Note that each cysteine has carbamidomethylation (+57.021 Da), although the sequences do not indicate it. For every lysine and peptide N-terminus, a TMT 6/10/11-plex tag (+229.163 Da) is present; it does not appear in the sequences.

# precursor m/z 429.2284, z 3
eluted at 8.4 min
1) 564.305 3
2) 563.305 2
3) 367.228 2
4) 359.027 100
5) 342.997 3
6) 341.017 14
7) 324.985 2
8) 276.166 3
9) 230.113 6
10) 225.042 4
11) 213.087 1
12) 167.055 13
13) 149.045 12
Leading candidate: HIQDTADTR
P(correct): 90%
Monoisotopic mass: 1284.6625 Da; Precursor mass error: +0.7 ppm; Intensity explained: 3%; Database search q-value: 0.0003; Order not fixed by the main ion series: I2-D7, T8-R9
Peak labels:
y2	276.166
b1	367.228

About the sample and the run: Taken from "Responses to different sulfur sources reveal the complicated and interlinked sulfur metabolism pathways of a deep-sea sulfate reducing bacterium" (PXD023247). Material from Oceanidesulfovibrio marinus was analysed. Conditions of this sample: run type: fraction series; strain: CS1; material: cells. The peptides come from proteins digested with trypsin. Acquired on Q Exactive Plus with HCD.